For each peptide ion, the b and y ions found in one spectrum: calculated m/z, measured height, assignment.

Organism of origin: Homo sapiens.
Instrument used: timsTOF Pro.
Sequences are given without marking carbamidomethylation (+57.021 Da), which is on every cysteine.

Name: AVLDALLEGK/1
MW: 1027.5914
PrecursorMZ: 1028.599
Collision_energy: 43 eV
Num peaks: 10
333.177 80 y3
399.224 33 b4
446.261 63 y4
470.261 100 b5
559.345 59 y5
583.345 84 b6
630.382 53 y6
696.429 48 b7
745.409 55 y7
825.472 57 b8

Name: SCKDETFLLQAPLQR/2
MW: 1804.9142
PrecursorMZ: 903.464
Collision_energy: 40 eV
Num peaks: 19
248.070 15 b2
376.165 6 b3
491.192 5 b4
513.314 100 y4
584.352 50 y5
620.234 23 b5
712.410 59 y6
721.282 42 b6
825.494 22 y7
868.351 18 b7
938.578 21 y8
981.435 10 b8
1085.647 32 y9
1094.519 22 b9
1186.694 23 y10
1222.577 15 b10
1293.614 25 b11
1315.737 28 y11
1430.764 18 y12

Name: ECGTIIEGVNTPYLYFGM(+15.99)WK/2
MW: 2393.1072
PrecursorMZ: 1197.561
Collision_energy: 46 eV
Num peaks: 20
333.192 96 y2
347.102 72 b3
448.150 42 b4
480.228 61 y3
537.249 58 y4
561.234 86 b5
674.318 78 b6
684.317 100 y5
803.360 67 b7
847.381 82 y6
860.382 54 b8
959.450 48 b9
960.465 79 y7
1073.493 26 b10
1174.541 12 b11
1220.581 54 y9
1321.629 100 y10
1434.657 62 b13
1435.672 13 y11
1591.761 12 y13